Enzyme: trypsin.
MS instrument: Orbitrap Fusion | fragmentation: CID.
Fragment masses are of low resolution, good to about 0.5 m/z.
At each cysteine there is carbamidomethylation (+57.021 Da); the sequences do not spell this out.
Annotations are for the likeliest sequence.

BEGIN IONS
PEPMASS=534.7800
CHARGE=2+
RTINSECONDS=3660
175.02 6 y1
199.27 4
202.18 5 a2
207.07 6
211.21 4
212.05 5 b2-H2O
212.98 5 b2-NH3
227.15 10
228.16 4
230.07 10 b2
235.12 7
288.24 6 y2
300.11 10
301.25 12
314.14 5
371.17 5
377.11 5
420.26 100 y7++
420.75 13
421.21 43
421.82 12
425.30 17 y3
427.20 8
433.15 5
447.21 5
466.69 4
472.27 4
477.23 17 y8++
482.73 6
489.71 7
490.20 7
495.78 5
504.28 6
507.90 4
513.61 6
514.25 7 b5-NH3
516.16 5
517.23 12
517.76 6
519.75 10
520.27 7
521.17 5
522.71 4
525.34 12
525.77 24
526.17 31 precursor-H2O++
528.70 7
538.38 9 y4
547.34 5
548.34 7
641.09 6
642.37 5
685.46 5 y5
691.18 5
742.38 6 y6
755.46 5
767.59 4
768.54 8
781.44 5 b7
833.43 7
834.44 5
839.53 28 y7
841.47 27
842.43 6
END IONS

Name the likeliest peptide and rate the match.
{"DNPGFIHLR": "99%"}

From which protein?
Prohibitin (AB1Y20_017888, A0AB34JQD7), residues 251 to 259.

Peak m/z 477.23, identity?
The peak at m/z 477.23 is y8++: the last 8 residues (NPGFIHLR), charge 2+.